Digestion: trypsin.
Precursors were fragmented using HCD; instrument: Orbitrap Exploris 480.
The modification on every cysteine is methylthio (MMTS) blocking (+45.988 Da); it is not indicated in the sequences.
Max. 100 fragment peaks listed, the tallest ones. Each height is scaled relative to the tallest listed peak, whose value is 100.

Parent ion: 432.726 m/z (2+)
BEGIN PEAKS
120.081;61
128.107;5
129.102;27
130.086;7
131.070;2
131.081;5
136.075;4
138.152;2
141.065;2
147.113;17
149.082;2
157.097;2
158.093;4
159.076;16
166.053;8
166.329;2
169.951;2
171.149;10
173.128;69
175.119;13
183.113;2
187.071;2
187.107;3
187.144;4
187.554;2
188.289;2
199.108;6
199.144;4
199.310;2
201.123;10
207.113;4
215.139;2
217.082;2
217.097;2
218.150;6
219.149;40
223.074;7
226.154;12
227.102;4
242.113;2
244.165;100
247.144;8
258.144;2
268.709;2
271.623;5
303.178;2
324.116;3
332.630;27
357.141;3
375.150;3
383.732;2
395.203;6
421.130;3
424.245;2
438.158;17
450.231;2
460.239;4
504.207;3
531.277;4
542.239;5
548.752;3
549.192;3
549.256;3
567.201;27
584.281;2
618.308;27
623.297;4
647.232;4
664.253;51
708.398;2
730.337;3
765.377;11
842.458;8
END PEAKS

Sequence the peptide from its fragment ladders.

From precursor m/z 432.726 and charge 2+, the neutral mass comes to 863.437 Da.

The y series goes from the C-terminus, and its starting value is water plus a proton (19.018):
y1 147.113: +128.095 = K
y2 244.165: +97.052 = P
y4 460.239: +216.074 = a gap that could be D + T, or E + S
y5 531.277: +71.038 = A
y6 618.308: +87.031 = S
y7 765.377: +147.069 = F
The gap from the last y ion to the whole peptide (MH+) is 99.07, which corresponds to V

From these steps alone: VFSA[216.074 Da]PK.

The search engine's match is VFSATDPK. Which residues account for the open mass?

TD accounts for the 216.074 gap (calc. 216.075).
Total: 863.439 Da calculated, 863.437 Da from the precursor.

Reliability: 0.99
Fragment ions:
imm. F 120.081
y1-H2O 129.102
y1-NH3 130.086
y1 147.113
a2 219.149
y2-H2O 226.154
y2 244.165
b2 247.144
int SATD 375.150
y4 460.239
y5 531.277
y6 618.308
y7 765.377